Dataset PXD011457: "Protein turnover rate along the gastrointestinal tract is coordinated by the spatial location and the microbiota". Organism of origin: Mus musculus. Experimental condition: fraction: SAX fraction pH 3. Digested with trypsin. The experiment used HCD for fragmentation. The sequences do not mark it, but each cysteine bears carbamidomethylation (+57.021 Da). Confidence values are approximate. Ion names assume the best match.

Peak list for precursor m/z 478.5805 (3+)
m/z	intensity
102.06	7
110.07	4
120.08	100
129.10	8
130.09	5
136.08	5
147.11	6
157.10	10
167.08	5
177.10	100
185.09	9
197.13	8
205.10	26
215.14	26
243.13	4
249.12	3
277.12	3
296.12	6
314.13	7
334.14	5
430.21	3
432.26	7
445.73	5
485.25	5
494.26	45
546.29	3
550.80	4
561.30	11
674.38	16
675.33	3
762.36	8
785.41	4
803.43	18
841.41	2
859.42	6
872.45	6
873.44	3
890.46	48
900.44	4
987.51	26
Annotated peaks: 102.06 = immonium E, 120.08 = immonium F, 129.10 = y1-H2O, 130.09 = y1-NH3, 147.11 = y1, 157.10 = internal-PS-CO, 167.08 = internal-PS-H2O, 177.10 = a2, 185.09 = internal-PS, 205.10 = b2, 215.14 = internal-EL-CO, 243.13 = internal-EL, 249.12 = internal-FE-CO, 277.12 = internal-FE, 296.12 = internal-PSE-H2O, 314.13 = internal-PSE, 334.14 = b3, 432.26 = y3, 445.73 = y7 2+, 485.25 = y8-H2O 2+, 494.26 = y8 2+, 550.80 = y9 2+, 561.30 = y4, 674.38 = y5, 785.41 = y6-H2O, 803.43 = y6, 872.45 = y7-H2O, 873.44 = b8, 890.46 = y7, 987.51 = y8
Hits:
  GFELPSEIEREK	99%
PTMs: none
Chemical formula: C63H100N16O22
Error: -0.1 ppm
Matched intensity: 92%
Backbone bonds with an ion: 9 of 11
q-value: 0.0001
Protein match: Protein FAM3B (Fam3b, Q9D309)
Position in protein: 195-206
Organism: Mus musculus
Residues whose order the peaks leave open: G1-F2, R10-E11